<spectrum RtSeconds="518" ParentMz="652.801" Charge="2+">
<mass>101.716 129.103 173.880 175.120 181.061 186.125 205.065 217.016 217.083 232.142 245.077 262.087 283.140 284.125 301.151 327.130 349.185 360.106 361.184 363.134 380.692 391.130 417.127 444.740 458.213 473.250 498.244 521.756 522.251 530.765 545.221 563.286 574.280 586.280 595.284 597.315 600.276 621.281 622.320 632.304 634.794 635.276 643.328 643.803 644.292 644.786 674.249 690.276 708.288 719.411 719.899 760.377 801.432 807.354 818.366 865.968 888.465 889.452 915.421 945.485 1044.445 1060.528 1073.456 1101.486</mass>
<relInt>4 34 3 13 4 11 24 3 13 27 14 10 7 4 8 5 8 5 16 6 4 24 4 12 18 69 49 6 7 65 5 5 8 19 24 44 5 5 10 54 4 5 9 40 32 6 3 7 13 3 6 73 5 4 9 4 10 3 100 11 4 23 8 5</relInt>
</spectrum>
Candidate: DEN[Deamidated]GKYVHEGR 0.99
PTMs: deamidation on N3
Formula: C54H81N17O21
Monoisotopic mass: 1303.5793 Da
Cleavages seen: 10 of 10
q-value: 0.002
Observed mass: 1303.587 Da
Order not fixed by the main ion series: none
Interpreted peaks:
175.120 → y1
186.125 → int(GK)
217.083 → a2
232.142 → y2
245.077 → b2
301.151 → int(N[Deamidated]GK)
349.185 → int(GKY)
360.106 → b3
361.184 → y3
380.692 → y6(2+)
417.127 → b4
444.740 → y7(2+)
473.250 → y8(2+)
498.244 → y4
521.756 → y9-H2O(2+)
522.251 → y9-NH3(2+)
530.765 → y9(2+)
545.221 → b5
586.280 → y10-H2O(2+)
595.284 → y10(2+)
597.315 → y5
643.803 → parent-H2O(2+)
644.292 → parent-NH3(2+)
690.276 → b6-H2O
708.288 → b6
760.377 → y6
807.354 → b7
888.465 → y7
945.485 → y8
1060.528 → y9
1073.456 → b9

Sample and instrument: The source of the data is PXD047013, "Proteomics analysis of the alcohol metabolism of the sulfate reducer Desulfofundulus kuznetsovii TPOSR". Sample: Desulfofundulus sp. TPOSR. Conditions of this sample: strain: TPOSR (DSM 110707); genome: GCF_011393055.1; material: cells; treatment: lactate (20 mM) as electron donor; time: mid-exponential phase. For digestion, trypsin was used. Precursors were fragmented using HCD; instrument: Orbitrap Exploris 480.